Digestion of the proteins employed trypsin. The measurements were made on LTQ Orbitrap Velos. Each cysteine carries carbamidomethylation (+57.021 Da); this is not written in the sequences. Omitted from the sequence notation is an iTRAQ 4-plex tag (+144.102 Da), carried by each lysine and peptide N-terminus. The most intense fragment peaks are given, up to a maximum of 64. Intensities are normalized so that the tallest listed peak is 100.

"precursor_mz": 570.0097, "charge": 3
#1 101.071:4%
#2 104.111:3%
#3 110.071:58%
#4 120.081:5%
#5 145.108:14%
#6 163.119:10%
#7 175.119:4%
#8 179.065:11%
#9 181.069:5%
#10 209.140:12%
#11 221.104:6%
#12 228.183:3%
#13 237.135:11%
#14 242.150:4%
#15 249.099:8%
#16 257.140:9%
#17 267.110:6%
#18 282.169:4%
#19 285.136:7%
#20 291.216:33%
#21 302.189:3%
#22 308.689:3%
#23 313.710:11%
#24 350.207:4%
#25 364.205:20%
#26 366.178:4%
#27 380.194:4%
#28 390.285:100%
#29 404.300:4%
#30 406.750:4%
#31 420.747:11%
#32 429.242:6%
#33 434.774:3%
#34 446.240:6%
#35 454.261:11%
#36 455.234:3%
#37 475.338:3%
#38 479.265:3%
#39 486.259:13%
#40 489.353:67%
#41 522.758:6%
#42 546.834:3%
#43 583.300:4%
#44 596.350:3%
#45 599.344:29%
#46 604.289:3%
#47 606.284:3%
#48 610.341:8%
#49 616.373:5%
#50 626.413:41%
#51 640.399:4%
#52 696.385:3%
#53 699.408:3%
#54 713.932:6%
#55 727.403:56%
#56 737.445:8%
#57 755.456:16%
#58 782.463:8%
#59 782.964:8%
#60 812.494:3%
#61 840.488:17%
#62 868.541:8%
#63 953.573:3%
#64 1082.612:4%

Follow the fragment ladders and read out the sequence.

The precursor at m/z 570.0097 with charge 3+ has a neutral mass of 1707.007 Da.

The y ladder begins at 19.018 (water plus a proton) and is read from the C-terminus:
y1 291.216: +272.198 = K(+144.10)
y2 390.285: +99.069 = V
y3 489.353: +99.068 = V
y4 626.413: +137.060 = H
y5 755.456: +129.043 = E
y6 868.541: +113.085 = L/I
From the last y ion to the whole peptide (MH+): 839.47 = a stretch of undetermined residues

b ladder, starting at 1.007 for a proton, read from the N-terminus:
b1 282.169: +281.162 = H with the terminal +144.10
b2 429.242: +147.073 = F
b3 486.259: +57.017 = G
b4 599.344: +113.085 = L/I
b5 727.403: +128.059 = Q
b6 840.488: +113.085 = L/I
b7 953.573: +113.085 = L/I
b8 1082.612: +129.039 = E

So the match is HFGLQILEHVVK, and its mass works out to 1707.008 Da. Caveat: nothing in these steps tells L from I.

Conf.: 99%
Interpreted peaks: 101.071 imm Q, 110.071 imm H, 120.081 imm F, 145.108 tag ion, 209.140 internal HV-CO, 237.135 internal HV, 242.150 internal LQ, 249.099 internal EH-H2O, 267.110 internal EH, 282.169 b(1), 291.216 y(1), 313.710 y(4) 2+, 364.205 b(5) 2+, 366.178 internal EHV, 380.194 internal LEH, 390.285 y(2), 420.747 b(6) 2+, 429.242 b(2), 434.774 y(6) 2+, 446.240 internal FGLQ, 479.265 internal LEHV, 486.259 b(3), 489.353 y(3), 546.834 y(8)-NH3 2+, 599.344 b(4), 610.341 b(9) 2+, 626.413 y(4), 640.399 y(10) 2+, 699.408 a(5), 713.932 y(11) 2+, 727.403 b(5), 737.445 y(5)-H2O, 755.456 y(5), 812.494 a(6), 840.488 b(6), 868.541 y(6), 953.573 b(7), 1082.612 b(8)